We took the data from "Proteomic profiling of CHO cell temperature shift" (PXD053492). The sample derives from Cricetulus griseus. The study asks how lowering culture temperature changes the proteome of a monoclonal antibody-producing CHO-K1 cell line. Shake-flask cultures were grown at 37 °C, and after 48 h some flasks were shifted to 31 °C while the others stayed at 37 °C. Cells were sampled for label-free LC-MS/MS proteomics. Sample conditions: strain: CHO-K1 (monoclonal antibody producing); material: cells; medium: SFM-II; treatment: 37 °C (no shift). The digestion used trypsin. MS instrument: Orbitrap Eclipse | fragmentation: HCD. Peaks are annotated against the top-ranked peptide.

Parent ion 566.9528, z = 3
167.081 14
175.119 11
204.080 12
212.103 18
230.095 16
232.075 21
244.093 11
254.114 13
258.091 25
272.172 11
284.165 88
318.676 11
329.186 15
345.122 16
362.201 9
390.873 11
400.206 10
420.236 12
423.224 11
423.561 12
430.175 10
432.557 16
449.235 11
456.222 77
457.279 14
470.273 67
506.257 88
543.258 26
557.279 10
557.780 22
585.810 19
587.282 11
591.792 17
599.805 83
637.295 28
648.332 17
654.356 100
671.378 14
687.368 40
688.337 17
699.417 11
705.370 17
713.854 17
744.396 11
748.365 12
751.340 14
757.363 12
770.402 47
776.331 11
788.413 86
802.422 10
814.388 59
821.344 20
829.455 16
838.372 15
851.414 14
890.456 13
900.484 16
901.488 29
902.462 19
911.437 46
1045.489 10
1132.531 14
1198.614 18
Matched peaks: 175.119 y1, 272.172 y2, 470.273 y4, 284.165 y5++, 654.356 y6, 814.388 y7, 911.437 y8, 456.222 y8++, 457.279 b4, 687.368 b6, 788.413 b7, 1045.489 b9, 1132.531 b10, 318.676 y6-H2O++, 770.402 b7-H2O, 230.095 internal PC(cam)-CO, 258.091 internal PC(cam), 345.122 internal PC(cam)S
Candidate peptides:
  KTQVTETPC(cam)SPPTPR 99%
Formula: C71H119N21O25S | Error: -2.4 ppm | Bonds covered: 9 of 14 | Protein: Kelch domain containing 4 (Klhdc4, G3GRV0) | Residues: 50-64 | Species: Cricetulus griseus | Observed mass: 1697.837 Da